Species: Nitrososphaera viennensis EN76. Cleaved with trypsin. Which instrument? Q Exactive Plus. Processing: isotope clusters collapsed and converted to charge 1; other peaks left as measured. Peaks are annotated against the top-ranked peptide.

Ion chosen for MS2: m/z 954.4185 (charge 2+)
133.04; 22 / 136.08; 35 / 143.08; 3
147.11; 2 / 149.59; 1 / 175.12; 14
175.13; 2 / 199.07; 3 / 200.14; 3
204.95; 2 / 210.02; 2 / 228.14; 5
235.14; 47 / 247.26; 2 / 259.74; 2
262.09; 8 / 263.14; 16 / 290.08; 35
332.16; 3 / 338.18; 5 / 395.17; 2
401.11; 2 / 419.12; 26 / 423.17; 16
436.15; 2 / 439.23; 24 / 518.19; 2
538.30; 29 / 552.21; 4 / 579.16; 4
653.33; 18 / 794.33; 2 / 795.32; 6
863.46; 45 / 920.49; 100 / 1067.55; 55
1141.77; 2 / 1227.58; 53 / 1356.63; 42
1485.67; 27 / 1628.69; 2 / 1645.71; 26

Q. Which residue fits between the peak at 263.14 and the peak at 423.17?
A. Gap: 160.03 | Match: cysteine (C) with carbamidomethylation | Residue mass: 160.03

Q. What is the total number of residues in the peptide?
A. 15 amino acid residues.

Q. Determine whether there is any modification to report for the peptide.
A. Yes, record carbamidomethylation on C3 and carbamidomethylation on C6.

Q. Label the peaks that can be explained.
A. imm(C(cam)) = 133.04 | imm(Y) = 136.08 | y1 = 175.12 | a2 = 235.14 | internal-C[Carbamidomethyl]E-28 = 262.09 | b2 = 263.14 | internal-C[Carbamidomethyl]E = 290.08 | y2 = 338.18 | a3 = 395.17 | internal-C[Carbamidomethyl]EE-18 = 401.11 | internal-C[Carbamidomethyl]EE = 419.12 | b3 = 423.17 | y3 = 439.23 | y4 = 538.30 | b4 = 552.21 | internal-C[Carbamidomethyl]EEC[Carbamidomethyl] = 579.16 | y5 = 653.33 | y7 = 863.46 | y8 = 920.49 | y9 = 1067.55 | y10 = 1227.58 | y11 = 1356.63 | y12 = 1485.67 | y13-17 = 1628.69 | y13 = 1645.71

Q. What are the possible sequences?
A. YVC[Carbamidomethyl]EEC[Carbamidomethyl]FGPLDVTYR, 99%

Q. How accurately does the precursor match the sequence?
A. The m/z should be 954.4188 in theory, so the error is -0.3 ppm.

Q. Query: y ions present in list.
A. y1, y2, y3, y4, y5, y7, y8, y9, y10, y11, y12 and y13.